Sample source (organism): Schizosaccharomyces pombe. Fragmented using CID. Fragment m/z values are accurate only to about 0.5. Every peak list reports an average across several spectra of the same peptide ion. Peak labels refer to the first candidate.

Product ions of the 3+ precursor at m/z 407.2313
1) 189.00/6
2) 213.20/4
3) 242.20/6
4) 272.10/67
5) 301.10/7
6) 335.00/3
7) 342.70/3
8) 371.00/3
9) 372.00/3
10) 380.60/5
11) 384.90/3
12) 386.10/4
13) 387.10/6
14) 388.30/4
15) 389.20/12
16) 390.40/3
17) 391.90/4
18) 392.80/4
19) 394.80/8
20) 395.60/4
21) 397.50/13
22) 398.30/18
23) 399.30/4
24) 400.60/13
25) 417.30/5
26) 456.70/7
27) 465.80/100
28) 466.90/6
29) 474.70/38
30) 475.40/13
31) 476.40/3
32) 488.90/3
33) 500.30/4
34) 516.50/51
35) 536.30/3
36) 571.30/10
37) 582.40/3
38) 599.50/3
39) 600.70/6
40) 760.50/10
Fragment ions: 272.10 y(2), 387.10 y(3), 500.30 y(4), 342.70 y(6)^2, 516.50 y(9)^2, 189.00 b(2), 536.30 b(5), 417.30 b(8)^2, 474.70 b(9)^2, 465.80 b(9)-H2O^2
Proposed peptides:
1. STPHIAILDPR 0.98
Molecular formula: C54H90N16O16
Matched intensity: 60%
Backbone bonds with an ion: 5 of 10
Protein: UBX domain-containing protein 2 (ubx2, O14048)
Protein positions: 231-241
Residues whose order the peaks leave open: S1-T2, P3-I5, A6-I7, P10-R11